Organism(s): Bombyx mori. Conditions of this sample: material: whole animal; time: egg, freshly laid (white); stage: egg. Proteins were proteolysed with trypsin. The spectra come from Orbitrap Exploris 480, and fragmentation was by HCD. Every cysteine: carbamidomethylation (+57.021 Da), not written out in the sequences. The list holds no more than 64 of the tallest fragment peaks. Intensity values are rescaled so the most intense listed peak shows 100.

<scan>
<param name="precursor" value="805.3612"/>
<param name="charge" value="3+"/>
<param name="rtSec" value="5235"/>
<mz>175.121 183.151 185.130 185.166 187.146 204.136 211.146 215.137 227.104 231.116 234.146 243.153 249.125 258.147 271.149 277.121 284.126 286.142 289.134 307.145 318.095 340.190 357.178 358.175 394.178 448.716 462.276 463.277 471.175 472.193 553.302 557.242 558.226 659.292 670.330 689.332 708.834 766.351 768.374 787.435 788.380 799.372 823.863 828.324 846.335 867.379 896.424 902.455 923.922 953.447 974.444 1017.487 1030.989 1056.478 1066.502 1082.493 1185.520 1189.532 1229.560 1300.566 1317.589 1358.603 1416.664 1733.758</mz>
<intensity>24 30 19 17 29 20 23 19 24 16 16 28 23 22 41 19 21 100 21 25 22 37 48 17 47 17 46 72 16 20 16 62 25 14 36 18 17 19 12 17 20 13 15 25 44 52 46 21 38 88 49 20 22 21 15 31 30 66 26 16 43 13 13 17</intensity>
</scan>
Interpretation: CKPDEESPLEFEGPEIYSCK (0.99)
Elemental formula: C104H156N24O38S2 | Calculated mass: 2413.0454 Da | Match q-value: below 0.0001 | Organism: Bombyx mori | Residues the ladder does not order: C1-K2, P3-S7, P8-L9, C19-K20
Matched peaks:
* 284.126 = EGP internal
* 289.134 = b2
* 307.145 = y2
* 340.190 = PLE internal
* 394.178 = y3
* 448.716 = y7^2
* 471.175 = PDEE internal
* 557.242 = y4
* 670.330 = y5
* 799.372 = y6
* 828.324 = b7-H2O
* 846.335 = b7
* 896.424 = y7
* 953.447 = y8
* 1056.478 = b9
* 1082.493 = y9
* 1185.520 = b10
* 1229.560 = y10
* 1358.603 = y11